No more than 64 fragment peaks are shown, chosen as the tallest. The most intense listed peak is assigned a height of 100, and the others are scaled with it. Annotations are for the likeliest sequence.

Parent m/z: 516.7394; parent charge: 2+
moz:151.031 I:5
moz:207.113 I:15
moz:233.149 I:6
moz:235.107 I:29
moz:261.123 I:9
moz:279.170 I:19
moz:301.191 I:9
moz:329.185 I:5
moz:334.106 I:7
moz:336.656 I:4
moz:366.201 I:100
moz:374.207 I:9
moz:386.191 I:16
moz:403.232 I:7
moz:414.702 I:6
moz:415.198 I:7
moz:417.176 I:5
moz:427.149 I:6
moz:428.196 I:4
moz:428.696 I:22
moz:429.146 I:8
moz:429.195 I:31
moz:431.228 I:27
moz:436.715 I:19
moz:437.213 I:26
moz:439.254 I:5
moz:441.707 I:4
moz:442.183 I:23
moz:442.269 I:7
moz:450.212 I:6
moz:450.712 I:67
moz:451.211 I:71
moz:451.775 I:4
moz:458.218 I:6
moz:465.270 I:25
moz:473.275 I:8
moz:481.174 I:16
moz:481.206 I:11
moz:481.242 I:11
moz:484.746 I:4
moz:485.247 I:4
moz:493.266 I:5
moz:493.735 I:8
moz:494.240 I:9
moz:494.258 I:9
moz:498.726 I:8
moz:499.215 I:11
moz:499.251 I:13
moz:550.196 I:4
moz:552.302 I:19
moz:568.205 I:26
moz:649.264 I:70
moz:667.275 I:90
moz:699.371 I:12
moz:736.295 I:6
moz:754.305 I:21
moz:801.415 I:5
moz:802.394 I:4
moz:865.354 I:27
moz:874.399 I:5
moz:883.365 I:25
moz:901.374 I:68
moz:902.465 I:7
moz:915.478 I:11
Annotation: {"279.170": "y2+", "366.201": "y3+", "465.270": "y4+", "552.302": "y5+", "699.371": "y6+", "334.106": "b3+", "481.174": "b4+", "568.205": "b5+", "667.275": "b6+", "754.305": "b7+", "901.374": "b8+", "417.176": "b4-CH4SO+", "550.196": "b5-H2O+", "649.264": "b6-H2O+", "736.295": "b7-H2O+", "883.365": "b8-H2O+", "207.113": "int. FS-CO", "235.107": "int. FS"}
Call: DAM(+15.99)FSVSFI (secure, 99%)
Modified residues: oxidation on M3
Elemental formula: C47H69N9O15S
Theoretical neutral mass: 1031.4634 Da
Matched intensity: 49%
Cleavages seen: 6 of 8
Protein match: cAMP-dependent protein kinase type I-alpha regulatory subunit (PRKAR1A, P10644)

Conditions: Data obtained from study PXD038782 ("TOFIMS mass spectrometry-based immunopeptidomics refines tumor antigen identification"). Taxonomy: Homo sapiens. Experimental condition: extract: HLA ligand immunoaffinity purification; method: Orbitrap Fusion Lumos DDA. Note that the peptides were measured with no protease digestion. Fragmentation was carried out by CID.